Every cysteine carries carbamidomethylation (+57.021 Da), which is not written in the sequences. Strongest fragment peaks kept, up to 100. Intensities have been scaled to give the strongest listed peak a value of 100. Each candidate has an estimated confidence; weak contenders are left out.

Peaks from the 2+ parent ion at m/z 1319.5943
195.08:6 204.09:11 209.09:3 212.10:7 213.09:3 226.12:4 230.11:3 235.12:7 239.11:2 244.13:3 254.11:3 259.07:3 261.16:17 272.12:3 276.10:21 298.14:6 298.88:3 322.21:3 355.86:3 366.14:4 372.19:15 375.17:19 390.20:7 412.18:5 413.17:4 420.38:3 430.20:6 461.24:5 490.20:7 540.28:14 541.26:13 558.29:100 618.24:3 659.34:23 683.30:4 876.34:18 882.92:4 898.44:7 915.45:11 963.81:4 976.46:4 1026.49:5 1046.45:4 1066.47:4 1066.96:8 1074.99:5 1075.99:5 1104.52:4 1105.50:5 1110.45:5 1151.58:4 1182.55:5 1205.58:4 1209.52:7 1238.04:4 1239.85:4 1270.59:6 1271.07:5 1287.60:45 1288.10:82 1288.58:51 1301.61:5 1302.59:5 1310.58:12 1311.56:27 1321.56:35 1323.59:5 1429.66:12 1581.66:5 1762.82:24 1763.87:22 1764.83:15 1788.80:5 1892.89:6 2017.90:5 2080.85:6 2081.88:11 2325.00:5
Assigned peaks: 261.16: y2, 390.20: y3, 461.24: y4, 558.29: y5, 659.34: y6, 915.45: y8, 1429.66: y12, 1762.82: y15, 1074.99: y18++, 276.10: b2, 375.17: b3, 490.20: b4, 876.34: b7, 1110.45: b9, 1209.52: b10, 244.13: y2-NH3, 372.19: y3-H2O, 540.28: y5-H2O, 541.26: y5-NH3, 1026.49: y9-NH3, 1066.47: y18-NH3++, 212.10: b2-CH4SO, 259.07: b2-NH3, 1046.45: b9-CH4SO, 1310.58: p-H2O++, 230.11: int QT, 235.12: int PH, 298.14: int PAE, 412.18: int PAEN
Peptide candidates:
  M(+15.99)QVDQEEPHVEEQQQQTPAENK (99%)
PTMs: oxidation on M1; Elemental formula: C107H168N32O44S; Error: +4.8 ppm; Intensity explained: 44%; Cleavages seen: 12 of 21; Source protein: Heat shock 70 kDa protein 4 (HSPA4, P34932); Residues: 522-543; Residues whose order the peaks leave open: M1-Q2, Q5-E7, P8-H9, E11-Q14, N21-K22

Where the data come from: The origin of the sample is Homo sapiens. Sample conditions: method: SILAC-SPROX, Q Exactive; silac mixed cell lines: MCF-7 and MDA-MB-231. Enzyme: trypsin. The spectra were recorded with HCD fragmentation.